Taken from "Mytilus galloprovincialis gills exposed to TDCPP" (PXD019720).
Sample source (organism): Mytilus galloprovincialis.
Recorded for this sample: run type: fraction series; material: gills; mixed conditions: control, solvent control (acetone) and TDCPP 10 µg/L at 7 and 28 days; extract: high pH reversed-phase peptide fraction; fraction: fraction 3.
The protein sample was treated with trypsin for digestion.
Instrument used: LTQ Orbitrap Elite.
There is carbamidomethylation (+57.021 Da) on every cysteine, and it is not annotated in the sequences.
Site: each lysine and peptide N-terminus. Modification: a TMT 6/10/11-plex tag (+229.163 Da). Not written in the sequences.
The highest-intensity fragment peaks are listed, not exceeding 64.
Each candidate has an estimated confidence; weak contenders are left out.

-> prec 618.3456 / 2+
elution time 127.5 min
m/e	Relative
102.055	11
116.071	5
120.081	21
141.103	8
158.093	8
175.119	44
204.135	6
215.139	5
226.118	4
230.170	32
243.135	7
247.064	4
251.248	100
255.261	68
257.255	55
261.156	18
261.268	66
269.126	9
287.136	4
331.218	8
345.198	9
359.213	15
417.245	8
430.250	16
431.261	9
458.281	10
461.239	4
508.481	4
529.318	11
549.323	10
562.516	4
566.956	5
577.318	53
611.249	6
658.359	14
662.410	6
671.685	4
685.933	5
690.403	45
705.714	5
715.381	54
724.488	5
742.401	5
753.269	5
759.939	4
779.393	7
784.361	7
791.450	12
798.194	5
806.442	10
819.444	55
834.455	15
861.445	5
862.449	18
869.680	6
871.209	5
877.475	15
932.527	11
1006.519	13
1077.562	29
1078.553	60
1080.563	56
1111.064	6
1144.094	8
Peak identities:
175.119  y1+
417.245  y3+
806.442  y6+
877.475  y7+
359.213  b1+
430.250  b2+
577.318  b3+
690.403  b4+
819.444  b5+
932.527  b6+
158.093  y1-NH3+
287.136  y2-NH3+
331.218  a1+
549.323  a3+
662.410  a4+
791.450  a5+
461.239  internal AFLE
102.055  imm E
120.081  imm F
230.170  cleaved tag
Sequence: EAFLELER
Estimated confidence: very strong
Lower-ranked matches: none close
Modifications: only the fixed ones | Precursor mass error: +0.5 ppm | Neutral mass: 1234.677 Da